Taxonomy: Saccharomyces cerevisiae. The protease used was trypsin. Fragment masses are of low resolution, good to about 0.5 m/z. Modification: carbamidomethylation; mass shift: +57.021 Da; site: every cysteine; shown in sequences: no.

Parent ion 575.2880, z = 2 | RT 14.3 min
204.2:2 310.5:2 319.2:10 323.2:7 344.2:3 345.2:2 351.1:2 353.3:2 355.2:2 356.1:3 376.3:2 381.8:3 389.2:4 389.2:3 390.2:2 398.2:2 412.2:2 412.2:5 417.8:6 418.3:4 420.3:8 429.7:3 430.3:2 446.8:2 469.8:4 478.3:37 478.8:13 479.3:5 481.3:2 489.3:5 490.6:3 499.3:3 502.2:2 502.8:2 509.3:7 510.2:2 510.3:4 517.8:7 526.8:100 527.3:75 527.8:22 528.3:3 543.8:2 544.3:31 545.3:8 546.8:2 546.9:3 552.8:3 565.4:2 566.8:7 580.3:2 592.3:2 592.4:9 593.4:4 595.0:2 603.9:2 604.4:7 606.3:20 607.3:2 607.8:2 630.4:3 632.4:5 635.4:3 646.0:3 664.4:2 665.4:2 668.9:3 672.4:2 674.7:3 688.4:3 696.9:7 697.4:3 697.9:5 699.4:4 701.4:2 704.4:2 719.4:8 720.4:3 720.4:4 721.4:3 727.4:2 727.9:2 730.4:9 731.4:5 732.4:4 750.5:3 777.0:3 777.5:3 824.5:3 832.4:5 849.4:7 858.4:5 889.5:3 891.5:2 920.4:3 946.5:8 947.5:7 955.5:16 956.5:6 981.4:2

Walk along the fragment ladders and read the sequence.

With m/z 575.2880 and charge 2+, the precursor has a neutral mass of 1148.561 Da.

We read the y series from the C-terminus, starting from water plus a proton (19.018):
y2 204.2: +185.2 = a gap that could be A + N, or G + K/Q
y3 319.2: +115.0 = D
y5 544.3: +225.1 = a gap that could be K/Q + P
y6 730.4: +186.1 = W
y7 858.4: +128.0 = K/Q
y8 955.5: +97.1 = P
Going from the last y ion to the whole peptide (MH+): 194.1 = a gap that could be G + H, or P + P

Series: b; read from: N-terminus; start: a proton (1.007):
b(n) 420.3: +419.3 = a stretch of undetermined residues
b(n) 606.3: +186.0 = W
b(n) 946.5: +340.2 = a stretch of undetermined residues
Going from the last b ion to the whole peptide (MH+ minus water): 185.1 = a gap that could be A + N, or G + K/Q

These singly charged ions give only part of the sequence: {194.1}P(K/Q)W{225.1}D{185.2}.

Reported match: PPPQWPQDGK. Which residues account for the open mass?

PP weighs 194.106, for the gap of 194.1.
PQ weighs 225.111, for the gap of 225.1.
GK weighs 185.116, for the gap of 185.2.
The whole peptide comes to 1148.561 Da, against 1148.561 measured.

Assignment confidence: 99%
Peak annotations: 204.2 is y2, 319.2 is y3, 420.3 is b4, 478.3 is y8++, 526.8 is y9++, 544.3 is y5, 545.3 is y5 M+1, 606.3 is b5, 607.3 is b5 M+1, 730.4 is y6, 731.4 is y6 M+1, 858.4 is y7, 946.5 is b8, 955.5 is y8, 956.5 is y8 M+1